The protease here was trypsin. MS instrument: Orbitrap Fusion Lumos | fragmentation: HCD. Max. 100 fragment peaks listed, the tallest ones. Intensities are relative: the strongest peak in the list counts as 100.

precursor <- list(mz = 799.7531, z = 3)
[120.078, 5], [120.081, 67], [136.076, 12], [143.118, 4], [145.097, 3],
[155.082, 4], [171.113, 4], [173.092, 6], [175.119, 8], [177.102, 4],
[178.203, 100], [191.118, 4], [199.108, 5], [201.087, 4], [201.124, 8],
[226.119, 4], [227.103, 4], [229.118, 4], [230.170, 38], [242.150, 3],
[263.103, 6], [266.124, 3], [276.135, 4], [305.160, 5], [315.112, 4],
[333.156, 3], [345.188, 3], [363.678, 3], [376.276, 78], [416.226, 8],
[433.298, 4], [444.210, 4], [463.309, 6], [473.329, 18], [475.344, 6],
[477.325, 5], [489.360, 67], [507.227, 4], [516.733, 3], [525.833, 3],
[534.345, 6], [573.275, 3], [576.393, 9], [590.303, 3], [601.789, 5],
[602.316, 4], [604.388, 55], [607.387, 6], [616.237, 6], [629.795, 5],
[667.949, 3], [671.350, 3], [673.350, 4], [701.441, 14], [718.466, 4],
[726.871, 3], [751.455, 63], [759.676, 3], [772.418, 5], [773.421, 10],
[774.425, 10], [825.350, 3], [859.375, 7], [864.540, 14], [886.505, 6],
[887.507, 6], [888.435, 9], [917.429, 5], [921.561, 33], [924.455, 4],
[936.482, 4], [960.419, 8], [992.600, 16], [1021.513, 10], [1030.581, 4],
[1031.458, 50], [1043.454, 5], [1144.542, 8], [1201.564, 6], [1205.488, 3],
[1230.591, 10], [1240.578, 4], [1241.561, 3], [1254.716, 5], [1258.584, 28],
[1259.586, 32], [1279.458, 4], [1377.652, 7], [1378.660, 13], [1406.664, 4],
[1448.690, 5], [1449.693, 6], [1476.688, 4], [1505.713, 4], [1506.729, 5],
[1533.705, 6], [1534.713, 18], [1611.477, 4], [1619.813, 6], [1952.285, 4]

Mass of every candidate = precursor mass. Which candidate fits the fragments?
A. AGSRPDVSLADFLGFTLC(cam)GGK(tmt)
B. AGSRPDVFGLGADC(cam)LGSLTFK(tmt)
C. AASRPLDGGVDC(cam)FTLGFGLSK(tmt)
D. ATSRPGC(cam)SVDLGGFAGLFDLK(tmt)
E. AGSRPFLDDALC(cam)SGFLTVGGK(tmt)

Which one? D, ATSRPGC(cam)SVDLGGFAGLFDLK(tmt).

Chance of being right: 99%
Annotated peaks:
* 376.276 = y1+
* 489.360 = y2+
* 604.388 = y3+
* 751.455 = y4+
* 864.540 = y5+
* 921.561 = y6+
* 992.600 = y7+
* 173.092 = b2+
* 416.226 = b4+
* 1031.458 = b10+
* 1144.542 = b11+
* 1201.564 = b12+
* 1258.584 = b13+
* 629.795 = b13++
* 1476.688 = b15+
* 1533.705 = b16+
* 155.082 = b2-H2O+
* 507.227 = b10-H2O++
* 1240.578 = b13-H2O+
* 1241.561 = b13-NH3+
* 888.435 = b18-H2O++
* 145.097 = a2+
* 1230.591 = a13+
* 1448.690 = a15+
* 1505.713 = a16+
* 143.118 = int(LG-CO)
* 171.113 = int(LG)
* 201.124 = int(DL-CO)
* 229.118 = int(DL)
* 242.150 = int(AGL)
* 263.103 = int(FD)
* 276.135 = int(GFA)
* 315.112 = int(PGC(cam))
* 333.156 = int(GGFA)
* 345.188 = int(TSR)
* 616.237 = int(PGC(cam)SVD)
* 120.081 = Imm-F
* 230.170 = whole tag
* 1259.586 = b13+ isotope
* 1449.693 = a15+ isotope
* 1506.729 = a16+ isotope